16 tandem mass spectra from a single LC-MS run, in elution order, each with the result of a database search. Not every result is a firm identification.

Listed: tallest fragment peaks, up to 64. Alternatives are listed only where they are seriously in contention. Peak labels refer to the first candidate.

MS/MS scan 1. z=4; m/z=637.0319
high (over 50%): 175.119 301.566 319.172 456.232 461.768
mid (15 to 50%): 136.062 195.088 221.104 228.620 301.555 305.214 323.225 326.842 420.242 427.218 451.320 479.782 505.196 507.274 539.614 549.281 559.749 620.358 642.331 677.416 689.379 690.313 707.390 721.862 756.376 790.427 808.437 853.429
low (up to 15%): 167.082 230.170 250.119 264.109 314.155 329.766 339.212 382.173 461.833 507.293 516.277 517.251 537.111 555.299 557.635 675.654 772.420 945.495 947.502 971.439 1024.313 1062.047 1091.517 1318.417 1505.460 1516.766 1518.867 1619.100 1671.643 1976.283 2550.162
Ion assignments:
ion	m/z
y1 +R	175.12
y3 +GS	319.17
y4 +H	456.23
y4^2	228.62
y5 +V	555.30
y6 +S	642.33
y7 +N	756.38
y8 +P	853.43
y8^2	427.22
y9^3 +S	314.16
b1 +[TMTpro]-D	420.24
b2 +S	507.27
b3 +L	620.36
b4 +S	707.39
b5 +T	808.44
b6 +H	945.50
b4-H2O	689.38
b5-H2O	790.43
b10-H3PO4^2	690.31
internal HG	195.09
whole tag	305.21
Proposed sequence: [TMTpro]-DSLSTHTS[Phospho]PS[Phospho]QSPNSVHGSR, probability 0.45 / [TMTpro]-DSLSTHTS[Phospho]PSQS[Phospho]PNSVHGSR, probability 0.25 / [TMTpro]-DSLSTHT[Phospho]S[Phospho]PSQSPNSVHGSR, probability 0.15
Positional isomers that this scan does not fully resolve.

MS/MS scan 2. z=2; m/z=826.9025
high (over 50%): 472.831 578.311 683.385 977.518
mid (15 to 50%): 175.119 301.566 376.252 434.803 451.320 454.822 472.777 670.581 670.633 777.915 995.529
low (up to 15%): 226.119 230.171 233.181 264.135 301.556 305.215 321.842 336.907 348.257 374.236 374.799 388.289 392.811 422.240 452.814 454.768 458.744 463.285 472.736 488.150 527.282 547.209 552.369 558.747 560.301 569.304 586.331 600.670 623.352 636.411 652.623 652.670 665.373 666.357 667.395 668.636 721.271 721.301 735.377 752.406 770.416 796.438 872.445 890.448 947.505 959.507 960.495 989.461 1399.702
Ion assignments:
ion	m/z
y1 +R	175.12
y5	586.33
y6 +P	683.39
b1 +[TMTpro]-A	376.25
b2 +S	463.29
b3 +D	578.31
y5-NH3	569.30
y6-H2O	665.37
y6-NH3	666.36
y7-H3PO4	752.41
y9-H3PO4	977.52
b3-H2O	560.30
b6-H3PO4	872.45
a1	348.26
precursor-H3PO4^2	777.92
internal PQ	226.12
internal PPQV	422.24
whole tag	305.22
Proposed sequence: [TMTpro]-ASDPQS[Phospho]PPQVSR, probability 0.99
Modified residues: a TMTpro tag on the N-terminus and phosphorylation on S6
Molecular formula: C60[13C]7H111N18[15N]2O26P
Cleavages seen: 6 of 11

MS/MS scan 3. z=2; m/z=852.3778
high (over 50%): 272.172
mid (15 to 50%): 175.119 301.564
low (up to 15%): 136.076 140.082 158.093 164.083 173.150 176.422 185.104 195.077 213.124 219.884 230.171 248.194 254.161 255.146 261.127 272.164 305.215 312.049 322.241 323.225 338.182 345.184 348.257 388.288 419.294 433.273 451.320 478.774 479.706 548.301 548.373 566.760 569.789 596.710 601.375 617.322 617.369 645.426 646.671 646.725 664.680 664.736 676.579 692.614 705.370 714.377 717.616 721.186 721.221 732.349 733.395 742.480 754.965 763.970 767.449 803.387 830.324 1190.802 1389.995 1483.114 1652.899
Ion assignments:
ion	m/z
y1 +R	175.12
y2 +P	272.17
y7	803.39
b1 +[TMTpro]-Q	433.27
b2 +D	548.30
b4 +S[Phospho]D	830.32
y1-NH3	158.09
y2-H2O	254.16
y2-NH3	255.15
b3-H3PO4	617.32
b4-H3PO4	732.35
whole tag	305.22
Proposed sequence: [TMTpro]-QDS[Phospho]DASSELDPR, probability 0.99
Modified residues: a TMTpro tag on the N-terminus and phosphorylation on S3
Molecular formula: C59[13C]7H108N17[15N]2O31P
Cleavages seen: 6 of 11
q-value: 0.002

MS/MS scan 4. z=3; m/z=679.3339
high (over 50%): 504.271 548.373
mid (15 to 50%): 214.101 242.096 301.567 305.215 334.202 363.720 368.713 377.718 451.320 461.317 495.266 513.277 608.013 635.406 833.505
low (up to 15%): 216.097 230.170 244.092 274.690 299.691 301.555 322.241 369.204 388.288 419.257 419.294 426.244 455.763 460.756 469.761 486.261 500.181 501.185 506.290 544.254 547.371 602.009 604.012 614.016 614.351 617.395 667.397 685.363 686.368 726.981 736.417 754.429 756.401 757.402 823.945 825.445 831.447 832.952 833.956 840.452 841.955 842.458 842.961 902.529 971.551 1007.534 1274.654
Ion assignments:
ion	m/z
y1 +K[TMTpro]	451.32
y2 +P	548.37
y2^2	274.69
y3 +S	635.41
y5 +PT	833.51
b1 +[TMTpro]-R	461.32
b2^2 +H	299.69
y3-H2O	617.40
y6-H3PO4	902.53
b3-H3PO4	667.40
b3-H3PO4^2	334.20
b4-H3PO4	754.43
b4-H3PO4^2	377.72
b5-H3PO4^2	426.24
b6-H3PO4^2	469.76
whole tag	305.22
Proposed sequence: [TMTpro]-RHS[Phospho]SPSS[Phospho]PTSPK[TMTpro], probability 0.55 / [TMTpro]-RHS[Phospho]SPSSPT[Phospho]SPK[TMTpro], probability 0.20 / [TMTpro]-RHS[Phospho]SPSSPTS[Phospho]PK[TMTpro], probability 0.15 / [TMTpro]-RHSS[Phospho]PSS[Phospho]PTSPK[TMTpro], probability 0.05
Positional isomers that this scan does not fully resolve.

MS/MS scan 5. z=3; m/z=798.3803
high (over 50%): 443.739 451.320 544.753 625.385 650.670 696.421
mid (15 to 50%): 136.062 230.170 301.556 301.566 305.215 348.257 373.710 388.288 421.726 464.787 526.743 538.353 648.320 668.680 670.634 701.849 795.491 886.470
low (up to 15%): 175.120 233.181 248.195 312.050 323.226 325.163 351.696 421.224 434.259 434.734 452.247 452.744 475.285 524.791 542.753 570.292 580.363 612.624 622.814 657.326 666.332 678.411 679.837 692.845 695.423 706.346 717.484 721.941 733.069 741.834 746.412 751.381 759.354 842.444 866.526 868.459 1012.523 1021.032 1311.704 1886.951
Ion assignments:
ion	m/z
y1 +K[TMTpro]	451.32
y2 +S	538.35
y3 +S	625.39
y4 +A	696.42
y5 +V	795.49
y6 +A	866.53
y11	1311.70
y4-H2O	678.41
b2-H3PO4	475.29
b4-H3PO4	746.41
b4-H3PO4^2	373.71
whole tag	305.22
Proposed sequence: [TMTpro]-TS[Phospho]RDAS[Phospho]PSSSSAVASSK[TMTpro], probability 0.25 / [TMTpro]-T[Phospho]SRDAS[Phospho]PSSSSAVASSK[TMTpro], probability 0.10 / [TMTpro]-TS[Phospho]RDASPS[Phospho]SSSAVASSK[TMTpro], probability 0.10 / [TMTpro]-TS[Phospho]RDASPSS[Phospho]SSAVASSK[TMTpro], probability 0.10
Positional isomers that this scan does not fully resolve.

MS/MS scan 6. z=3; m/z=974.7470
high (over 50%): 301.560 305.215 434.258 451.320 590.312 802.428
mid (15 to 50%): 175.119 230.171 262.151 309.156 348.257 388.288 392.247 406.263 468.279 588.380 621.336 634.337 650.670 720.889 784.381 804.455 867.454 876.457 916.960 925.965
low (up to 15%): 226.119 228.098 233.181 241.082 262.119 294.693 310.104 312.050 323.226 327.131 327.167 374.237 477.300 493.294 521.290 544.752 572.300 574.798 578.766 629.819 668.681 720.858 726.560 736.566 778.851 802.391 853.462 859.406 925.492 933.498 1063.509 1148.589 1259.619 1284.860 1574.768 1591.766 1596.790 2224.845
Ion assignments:
ion	m/z
y1 +K[TMTpro]	451.32
y2 +H	588.38
y2^2	294.69
y4 +SE	804.46
y5 +E	933.50
y7 +SQ	1148.59
y7^2	574.80
b1 +[TMTpro]-E	434.26
b2 +S	521.29
y8-NH3	1259.62
y8-H2O^2	629.82
b3-H3PO4	590.31
b5-H3PO4	802.39
b6-H3PO4	859.41
a1	406.26
a2	493.29
whole tag	305.22
Proposed sequence: [TMTpro]-ESS[Phospho]PDGS[Phospho]YTEEQSQESEHK[TMTpro], probability 0.50 / [TMTpro]-ESS[Phospho]PDGSY[Phospho]TEEQSQESEHK[TMTpro], probability 0.25 / [TMTpro]-ESS[Phospho]PDGSYT[Phospho]EEQSQESEHK[TMTpro], probability 0.15
Positional isomers that this scan does not fully resolve.

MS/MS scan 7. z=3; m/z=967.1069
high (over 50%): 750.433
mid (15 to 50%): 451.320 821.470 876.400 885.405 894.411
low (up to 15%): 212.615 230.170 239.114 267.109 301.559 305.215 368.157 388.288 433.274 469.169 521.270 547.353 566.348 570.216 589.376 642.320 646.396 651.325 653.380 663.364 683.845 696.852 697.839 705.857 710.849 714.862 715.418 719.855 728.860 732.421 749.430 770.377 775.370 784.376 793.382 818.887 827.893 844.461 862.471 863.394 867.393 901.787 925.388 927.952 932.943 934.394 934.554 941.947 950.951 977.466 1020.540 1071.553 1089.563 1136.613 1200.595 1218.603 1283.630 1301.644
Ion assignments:
ion	m/z
y1 +K[TMTpro]	451.32
y2 +D	566.35
y3 +S	653.38
y4 +P	750.43
y5 +A	821.47
y6 +L	934.55
b1 +[TMTpro]-Q	433.27
b2 +R	589.38
b3 +G	646.40
b5 +SE	862.47
b7 +TG	1020.54
y4-H2O	732.42
b4-H2O	715.42
b5-H2O	844.46
b8-H3PO4	1089.56
b9-H3PO4	1218.60
b11-H3PO4^2	728.86
b12-H3PO4^2	793.38
b14-H3PO4^2	934.39
internal TH	239.11
internal HE	267.11
internal ETH	368.16
whole tag	305.22
Proposed sequence: [TMTpro]-QRGSETGS[Phospho]ETHES[Phospho]DLAPSDK[TMTpro], probability 0.65 / [TMTpro]-QRGSETGSET[Phospho]HES[Phospho]DLAPSDK[TMTpro], probability 0.10 / [TMTpro]-QRGSET[Phospho]GSETHES[Phospho]DLAPSDK[TMTpro], probability 0.10 / [TMTpro]-QRGSETGS[Phospho]ET[Phospho]HESDLAPSDK[TMTpro], probability 0.05
Positional isomers that this scan does not fully resolve.

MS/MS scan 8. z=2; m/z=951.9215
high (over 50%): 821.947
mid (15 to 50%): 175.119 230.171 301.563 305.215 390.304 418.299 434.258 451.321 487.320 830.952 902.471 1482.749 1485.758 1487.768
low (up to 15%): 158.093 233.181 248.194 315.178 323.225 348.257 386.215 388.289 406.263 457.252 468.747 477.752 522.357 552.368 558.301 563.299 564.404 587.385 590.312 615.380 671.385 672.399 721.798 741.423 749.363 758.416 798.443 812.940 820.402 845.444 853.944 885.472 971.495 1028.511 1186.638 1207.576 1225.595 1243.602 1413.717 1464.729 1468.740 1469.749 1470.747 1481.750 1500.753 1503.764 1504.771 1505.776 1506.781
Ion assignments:
ion	m/z
y1 +R	175.12
b1 +[TMTpro]-L	418.30
y1-NH3	158.09
y3-CH4SO	315.18
y4-CH4SO	386.22
y5-CH4SO	457.25
y6-CH4SO	558.30
y7-CH4SO	671.39
y8-CH4SO	758.42
y9-CH4SO	845.44
y10-CH4SO	902.47
b2-H3PO4	487.32
b3-H3PO4	615.38
b4-H3PO4	672.40
a1	390.30
whole tag	305.22
Proposed sequence: [TMTpro]-LS[Phospho]QGS[Phospho]GSSITAAGM[Oxidation]R, probability 0.40 / [TMTpro]-LS[Phospho]QGSGS[Phospho]SITAAGM[Oxidation]R, probability 0.25 / [TMTpro]-LS[Phospho]QGSGSS[Phospho]ITAAGM[Oxidation]R, probability 0.20 / [TMTpro]-LS[Phospho]QGSGSSIT[Phospho]AAGM[Oxidation]R, probability 0.05
Positional isomers that this scan does not fully resolve.

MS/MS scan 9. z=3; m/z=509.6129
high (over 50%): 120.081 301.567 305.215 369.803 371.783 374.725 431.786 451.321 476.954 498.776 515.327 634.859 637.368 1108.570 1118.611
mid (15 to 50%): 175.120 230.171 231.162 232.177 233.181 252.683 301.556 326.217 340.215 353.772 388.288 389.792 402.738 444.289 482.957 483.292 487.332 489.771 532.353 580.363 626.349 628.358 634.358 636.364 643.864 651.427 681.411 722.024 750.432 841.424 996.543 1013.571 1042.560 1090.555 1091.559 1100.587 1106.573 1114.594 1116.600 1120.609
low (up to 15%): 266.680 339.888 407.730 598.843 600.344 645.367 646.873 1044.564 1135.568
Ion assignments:
ion	m/z
y1 +K[TMTpro]	451.32
y2 +E	580.36
y3 +T	681.41
b1^2 +[TMTpro]-R	231.16
b2 +A	532.35
b2^2	266.68
b3^2 +F	340.22
y4-H3PO4	750.43
b2-NH3	515.33
b4-H3PO4^2	374.73
b6-H3PO4^2	489.77
a3	651.43
precursor-H3PO4^3	476.95
immonium F	120.08
whole tag	305.22
Proposed sequence: [TMTpro]-RAFS[Phospho]TEK[TMTpro], probability 0.99
Modified residues: a TMTpro tag on the N-terminus, phosphorylation on S4 and a TMTpro tag on K7
Molecular formula: C52[13C]14H110N13[15N]4O21P
Cleavages seen: 6 of 6
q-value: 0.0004

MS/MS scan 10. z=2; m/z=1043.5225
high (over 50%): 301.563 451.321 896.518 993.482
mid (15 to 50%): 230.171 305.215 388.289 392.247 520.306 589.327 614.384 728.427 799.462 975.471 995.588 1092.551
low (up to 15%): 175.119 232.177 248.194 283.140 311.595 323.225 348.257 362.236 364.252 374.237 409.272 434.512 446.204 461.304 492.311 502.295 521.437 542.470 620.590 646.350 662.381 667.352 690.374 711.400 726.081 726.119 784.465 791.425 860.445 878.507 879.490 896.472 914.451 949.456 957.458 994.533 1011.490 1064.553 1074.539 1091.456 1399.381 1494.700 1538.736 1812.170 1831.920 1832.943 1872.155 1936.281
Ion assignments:
ion	m/z
y1 +K[TMTpro]	451.32
y2 +Y	614.38
y3 +N	728.43
y4 +A	799.46
y5 +P	896.52
y6 +V	995.59
b1 +[TMTpro]-S	392.25
b2 +Q	520.31
b7	1091.46
y3-NH3	711.40
y5-NH3	879.49
b2-H2O	502.30
b3-H3PO4	589.33
b4-H3PO4	690.37
b5-H3PO4	791.43
b7-H3PO4	993.48
b8-H3PO4	1092.55
a1	364.25
a2	492.31
precursor-H3PO4^2	994.53
internal PAN	283.14
internal PANY	446.20
whole tag	305.22
Proposed sequence: [TMTpro]-SQS[Phospho]TTSDVPANYK[TMTpro], probability 0.65 / [TMTpro]-SQST[Phospho]TSDVPANYK[TMTpro], probability 0.15 / [TMTpro]-SQSTTS[Phospho]DVPANYK[TMTpro], probability 0.10 / [TMTpro]-SQSTT[Phospho]SDVPANYK[TMTpro], probability 0.05
Positional isomers that this scan does not fully resolve.

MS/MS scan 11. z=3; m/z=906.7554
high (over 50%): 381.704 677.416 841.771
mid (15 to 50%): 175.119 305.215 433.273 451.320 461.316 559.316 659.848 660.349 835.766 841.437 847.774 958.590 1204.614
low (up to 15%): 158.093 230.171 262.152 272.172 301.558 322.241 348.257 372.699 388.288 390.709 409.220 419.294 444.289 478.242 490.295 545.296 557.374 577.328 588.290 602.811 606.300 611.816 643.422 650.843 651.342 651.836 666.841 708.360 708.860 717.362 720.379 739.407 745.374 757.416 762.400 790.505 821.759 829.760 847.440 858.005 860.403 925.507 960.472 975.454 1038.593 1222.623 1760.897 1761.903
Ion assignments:
ion	m/z
y1 +R	175.12
y2 +S	262.15
y3 +F	409.22
b1 +[TMTpro]-R	461.32
y1-NH3	158.09
y4-H3PO4	478.24
y5-H3PO4	606.30
y6-H3PO4	762.40
y6-H3PO4^2	381.70
y11-H3PO4^2	659.85
b2-NH3	557.37
b3-H3PO4	643.42
b7-H3PO4^2	545.30
b8-H3PO4	1204.61
b8-H3PO4^2	602.81
b9-H3PO4^2	666.84
b10-H3PO4^2	717.36
b13-H3PO4	1760.90
whole tag	305.22
y11-H3PO4^2 13C	660.35
b13-H3PO4 13C	1761.90
Proposed sequence: [TMTpro]-RIS[Phospho]ETSEDQTLVDRQS[Phospho]FSR, probability 0.60 / [TMTpro]-RISET[Phospho]SEDQTLVDRQS[Phospho]FSR, probability 0.20 / [TMTpro]-RISETS[Phospho]EDQTLVDRQS[Phospho]FSR, probability 0.15
Positional isomers that this scan does not fully resolve.

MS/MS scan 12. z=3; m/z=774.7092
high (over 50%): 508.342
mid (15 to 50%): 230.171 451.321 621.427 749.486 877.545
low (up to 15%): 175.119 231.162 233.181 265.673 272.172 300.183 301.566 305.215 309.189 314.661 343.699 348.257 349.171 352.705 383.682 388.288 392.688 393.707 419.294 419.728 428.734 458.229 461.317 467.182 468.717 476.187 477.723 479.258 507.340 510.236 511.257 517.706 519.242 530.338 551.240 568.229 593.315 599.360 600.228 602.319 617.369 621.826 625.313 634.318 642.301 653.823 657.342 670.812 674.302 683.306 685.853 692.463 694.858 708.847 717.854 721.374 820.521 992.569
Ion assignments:
ion	m/z
y1 +K[TMTpro]	451.32
y2 +G	508.34
y3 +L	621.43
y4 +A	692.46
y5 +G	749.49
y6 +A	820.52
y7 +G	877.55
y8 +D	992.57
b1 +[TMTpro]-R	461.32
b1^2	231.16
b2^2 +S[Phospho]	314.66
b2-H3PO4	530.34
b2-H3PO4^2	265.67
b3-H3PO4	617.37
b3-H3PO4^2	309.19
b3-H2O^2	349.17
b4-H3PO4^2	392.69
b5-H2O^2	476.19
b7-H2O^2	600.23
b9-H3PO4^2	674.30
whole tag	305.22
Proposed sequence: [TMTpro]-RS[Phospho]SS[Phospho]STM[Oxidation]LDGAGALGK[TMTpro], probability 0.55 / [TMTpro]-RS[Phospho]SSS[Phospho]TM[Oxidation]LDGAGALGK[TMTpro], probability 0.20 / [TMTpro]-RS[Phospho]SSST[Phospho]M[Oxidation]LDGAGALGK[TMTpro], probability 0.10 / [TMTpro]-RSS[Phospho]S[Phospho]STM[Oxidation]LDGAGALGK[TMTpro], probability 0.05
Positional isomers that this scan does not fully resolve.

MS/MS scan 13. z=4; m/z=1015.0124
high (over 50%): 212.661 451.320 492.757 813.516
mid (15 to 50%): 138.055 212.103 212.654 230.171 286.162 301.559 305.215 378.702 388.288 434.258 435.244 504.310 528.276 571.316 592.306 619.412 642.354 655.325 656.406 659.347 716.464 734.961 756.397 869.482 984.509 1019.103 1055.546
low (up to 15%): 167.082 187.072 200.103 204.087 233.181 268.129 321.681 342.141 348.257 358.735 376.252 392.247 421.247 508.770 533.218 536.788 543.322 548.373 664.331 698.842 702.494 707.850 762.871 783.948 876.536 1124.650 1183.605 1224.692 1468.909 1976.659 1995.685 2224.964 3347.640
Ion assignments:
ion	m/z
y1 +K[TMTpro]	451.32
y3 +PA	619.41
y4 +P	716.46
y4^2	358.74
y5 +P	813.52
y9^2	783.95
b1 +[TMTpro]-E	434.26
b2 +H	571.32
b2^2	286.16
b3 +A	642.35
b3^2	321.68
b4 +N	756.40
b4^2	378.70
b5 +I	869.48
b5^2	435.24
b6 +D	984.51
b6^2	492.76
b7 +A	1055.55
b7^2	528.28
b8 +Q	1183.61
b8^2	592.31
b10^2 +SG	664.33
y9-H3PO4	1468.91
y9-H3PO4^2	734.96
b10-H2O^2	655.33
b11-H3PO4^2	698.84
b12-H3PO4^2	762.87
a2	543.32
internal DA	187.07
internal AQ	200.10
internal PN	212.10
whole tag	305.22
Proposed sequence: [TMTpro]-EHANIDAQSGS[Phospho]QAPNPSTTISPGK[TMTpro]S[Phospho]PPPAK[TMTpro], probability 0.50 / [TMTpro]-EHANIDAQSGSQAPNPSTTIS[Phospho]PGK[TMTpro]S[Phospho]PPPAK[TMTpro], probability 0.20 / [TMTpro]-EHANIDAQS[Phospho]GSQAPNPSTTISPGK[TMTpro]S[Phospho]PPPAK[TMTpro], probability 0.20
Positional isomers that this scan does not fully resolve.

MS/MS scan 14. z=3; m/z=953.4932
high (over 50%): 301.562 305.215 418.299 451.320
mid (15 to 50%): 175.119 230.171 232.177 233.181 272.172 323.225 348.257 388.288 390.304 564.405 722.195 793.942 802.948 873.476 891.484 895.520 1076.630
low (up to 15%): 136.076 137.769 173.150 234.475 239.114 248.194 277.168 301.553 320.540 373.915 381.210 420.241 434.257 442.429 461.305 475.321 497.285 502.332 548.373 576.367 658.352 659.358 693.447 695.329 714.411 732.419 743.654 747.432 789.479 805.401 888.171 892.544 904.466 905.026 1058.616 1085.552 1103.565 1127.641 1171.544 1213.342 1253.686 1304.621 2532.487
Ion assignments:
ion	m/z
y1 +K[TMTpro]	451.32
y2 +L	564.41
y3 +E	693.45
y5 +AQ	892.54
y7 +PS	1076.63
b1 +[TMTpro]-L	418.30
b2 +G	475.32
b3 +T	576.37
b6 +GGG	747.43
y7-H2O	1058.62
y9-H3PO4^2	789.48
y11-H3PO4^2	895.52
b8-H3PO4	873.48
b10-H3PO4	1085.55
a1	390.30
a3	548.37
whole tag	305.22
Proposed sequence: [TMTpro]-LGTGGGGS[Phospho]PDK[TMTpro]S[Phospho]PSAQELK[TMTpro], probability 0.85 / [TMTpro]-LGTGGGGS[Phospho]PDK[TMTpro]SPS[Phospho]AQELK[TMTpro], probability 0.10
Positional isomers that this scan does not fully resolve.
Modified residues: a TMTpro tag on the N-terminus, phosphorylation on S8, a TMTpro tag on K11, phosphorylation on S12 and a TMTpro tag on K19
Molecular formula: C98[13C]21H201N25[15N]6O44P2
Cleavages seen: 9 of 18

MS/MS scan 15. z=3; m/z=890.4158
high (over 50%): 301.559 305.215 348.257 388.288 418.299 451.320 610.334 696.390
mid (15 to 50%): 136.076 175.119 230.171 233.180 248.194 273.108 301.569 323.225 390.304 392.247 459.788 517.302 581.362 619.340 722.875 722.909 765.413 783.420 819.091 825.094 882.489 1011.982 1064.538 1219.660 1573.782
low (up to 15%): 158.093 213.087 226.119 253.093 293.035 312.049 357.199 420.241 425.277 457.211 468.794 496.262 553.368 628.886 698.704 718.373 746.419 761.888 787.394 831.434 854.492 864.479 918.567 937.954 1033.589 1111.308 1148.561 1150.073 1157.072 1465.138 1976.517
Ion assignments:
ion	m/z
y1 +K[TMTpro]	451.32
y4^2 +LER	425.28
b1 +[TMTpro]-L	418.30
b2 +Y	581.36
b3 +D	696.39
b4 +S	783.42
b5 +V	882.49
y5-H3PO4	918.57
y5-H3PO4^2	459.79
y6-H3PO4	1033.59
y6-H3PO4^2	517.30
y8-H3PO4	1219.66
y8-H3PO4^2	610.33
y10-H3PO4^2	718.37
y11-H3PO4^2	761.89
b4-H2O	765.41
b5-H2O	864.48
a1	390.30
a2	553.37
a5	854.49
immonium Y	136.08
whole tag	305.22
Proposed sequence: [TMTpro]-LYDSVS[Phospho]STDGEDS[Phospho]LERK[TMTpro], probability 0.85 / [TMTpro]-LYDSVSS[Phospho]TDGEDS[Phospho]LERK[TMTpro], probability 0.10
Positional isomers that this scan does not fully resolve.
Modified residues: a TMTpro tag on the N-terminus, phosphorylation on S6, phosphorylation on S13 and a TMTpro tag on K17
Molecular formula: C94[13C]14H177N23[15N]4O46P2
Cleavages seen: 7 of 16

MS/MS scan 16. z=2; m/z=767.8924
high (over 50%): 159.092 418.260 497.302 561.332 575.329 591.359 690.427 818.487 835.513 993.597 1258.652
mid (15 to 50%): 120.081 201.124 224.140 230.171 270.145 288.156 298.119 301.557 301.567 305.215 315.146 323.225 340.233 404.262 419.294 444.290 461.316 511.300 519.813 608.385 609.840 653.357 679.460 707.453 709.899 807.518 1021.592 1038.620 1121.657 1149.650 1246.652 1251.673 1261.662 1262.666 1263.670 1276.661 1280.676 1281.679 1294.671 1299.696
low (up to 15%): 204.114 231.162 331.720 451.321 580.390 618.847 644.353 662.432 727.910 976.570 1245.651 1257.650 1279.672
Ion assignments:
ion	m/z
b1 +[TMTpro]-R	461.32
b2 +F	608.39
b3 +V	707.45
b4 +Q	835.51
b4^2	418.26
b5 +W	1021.59
b5^2	511.30
b6 +Q	1149.65
b6^2	575.33
b7^2 +S	618.85
y2-H3PO4	201.12
y3-H3PO4	288.16
b2-NH3	591.36
b3-NH3	690.43
b4-NH3	818.49
b7-H2O^2	609.84
b8-H3PO4^2	653.36
a2	580.39
a3	679.46
a4	807.52
a5	993.60
a6	1121.66
internal QW	315.15
immonium F	120.08
immonium W	159.09
whole tag	305.22
Proposed sequence: [TMTpro]-RFVQWQSS[Phospho]I, probability 0.65 / [TMTpro]-RFVQWQS[Phospho]SI, probability 0.35
Positional isomers that this scan does not fully resolve.

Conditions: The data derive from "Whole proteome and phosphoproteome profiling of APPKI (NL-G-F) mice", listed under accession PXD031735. The origin of the sample is Mus musculus. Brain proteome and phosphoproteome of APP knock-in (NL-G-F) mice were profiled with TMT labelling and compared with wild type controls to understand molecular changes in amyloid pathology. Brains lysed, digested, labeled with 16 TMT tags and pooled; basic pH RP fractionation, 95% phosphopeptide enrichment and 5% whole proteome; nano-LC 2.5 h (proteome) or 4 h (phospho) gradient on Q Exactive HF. Experimental condition: material: brain. The enzyme used for digestion was trypsin. Spectra were acquired by HCD fragmentation; the instrument was Q Exactive HF.